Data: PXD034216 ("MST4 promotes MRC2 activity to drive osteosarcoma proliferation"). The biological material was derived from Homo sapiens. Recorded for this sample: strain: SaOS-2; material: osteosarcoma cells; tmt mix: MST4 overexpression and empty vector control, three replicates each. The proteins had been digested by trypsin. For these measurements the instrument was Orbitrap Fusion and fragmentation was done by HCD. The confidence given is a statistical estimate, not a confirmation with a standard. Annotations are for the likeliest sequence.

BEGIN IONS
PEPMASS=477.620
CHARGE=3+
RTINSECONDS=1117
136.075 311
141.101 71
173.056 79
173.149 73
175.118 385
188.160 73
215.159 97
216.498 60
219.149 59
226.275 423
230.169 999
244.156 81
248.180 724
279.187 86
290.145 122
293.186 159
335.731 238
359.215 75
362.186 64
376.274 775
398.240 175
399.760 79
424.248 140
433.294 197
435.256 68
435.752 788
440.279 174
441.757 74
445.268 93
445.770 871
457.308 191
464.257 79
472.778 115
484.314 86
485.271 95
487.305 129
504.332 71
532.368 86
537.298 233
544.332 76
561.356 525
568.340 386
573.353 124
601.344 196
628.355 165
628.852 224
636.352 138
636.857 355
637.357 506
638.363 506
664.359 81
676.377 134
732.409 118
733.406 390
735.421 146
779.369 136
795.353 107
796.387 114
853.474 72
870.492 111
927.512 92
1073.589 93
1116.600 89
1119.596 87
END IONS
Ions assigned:
* 230.169 = cleaved tag
* 244.156 = y2-NH3²⁺
* 293.186 = b3²⁺
* 376.274 = y1
* 435.752 = b6²⁺
* 440.279 = b2-NH3
* 457.308 = b2
* 464.257 = b7²⁺
* 487.305 = y2-NH3
* 504.332 = y2
* 544.332 = y3-NH3
* 561.356 = y3
* 568.340 = b3-NH3
* 676.377 = y4
* 733.406 = y5
* 853.474 = b6-NH3
* 870.492 = b6
* 927.512 = b7
Putative IDs: {"[TMT6plex]-RAQLGN[Deamidated]GQK[TMT6plex]": "99%"}
Molecular formula: C55[13C]8H109N17[15N]2O18
Calculated mass: 1429.8407 Da
Explained intensity: 38%
Cleavages seen: 7 of 8
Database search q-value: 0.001
Measured neutral mass: 1429.838 Da